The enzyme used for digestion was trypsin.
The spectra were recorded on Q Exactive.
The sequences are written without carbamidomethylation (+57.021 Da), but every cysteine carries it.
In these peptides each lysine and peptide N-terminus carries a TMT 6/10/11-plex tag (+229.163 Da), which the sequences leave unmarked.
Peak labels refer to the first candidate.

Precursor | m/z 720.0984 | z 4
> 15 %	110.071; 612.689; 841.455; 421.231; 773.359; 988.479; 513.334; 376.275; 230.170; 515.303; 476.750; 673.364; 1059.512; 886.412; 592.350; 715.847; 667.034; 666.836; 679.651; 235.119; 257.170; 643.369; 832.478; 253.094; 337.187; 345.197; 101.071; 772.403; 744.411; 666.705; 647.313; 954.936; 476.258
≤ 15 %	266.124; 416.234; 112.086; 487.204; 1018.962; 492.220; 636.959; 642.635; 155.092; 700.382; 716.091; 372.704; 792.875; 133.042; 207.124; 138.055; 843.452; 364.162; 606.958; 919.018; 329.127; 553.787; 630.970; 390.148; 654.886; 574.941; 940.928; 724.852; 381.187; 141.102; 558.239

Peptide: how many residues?
A total of 21 residues.

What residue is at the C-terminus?
Lysine, symbol K.

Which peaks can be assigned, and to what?
376.275	y1
513.334	y2
257.170	y2^2
673.364	y3
337.187	y3^2
372.704	y4^2
841.455	y5
421.231	y5^2
553.787	y7^2
666.836	y9^2
792.875	y11^2
606.958	y13^3
345.197	b1
416.234	b2
515.303	b3
772.403	b5
988.479	b7
1059.512	b8
647.313	b10^2
715.847	b11^2
773.359	b12^2
886.412	b14^2
954.936	b15^2
636.959	b15^3
1018.962	b16^2
679.651	b16^3
476.750	y6-NH3^2
744.411	a5
207.124	internal PH-CO
235.119	internal PH
253.094	internal HD
266.124	internal HQ
329.127	internal PAC
364.162	internal PEH
390.148	internal HHD
487.204	internal PHHD
492.220	internal PEHQ
101.071	immonium Q
110.071	immonium H
133.042	immonium C(cam)
230.170	intact tag

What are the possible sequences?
{"DAVQETDAPHHDPEHQPACHK": 0.99}

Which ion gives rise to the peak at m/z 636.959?
The annotation at m/z 636.959 is b15^3, which stands for the first 15 residues (DAVQETDAPHHDPEH), charge 3+.

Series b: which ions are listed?
b1, b2, b3, b5, b7, b8, b10, b11, b12, b14, b15 and b16.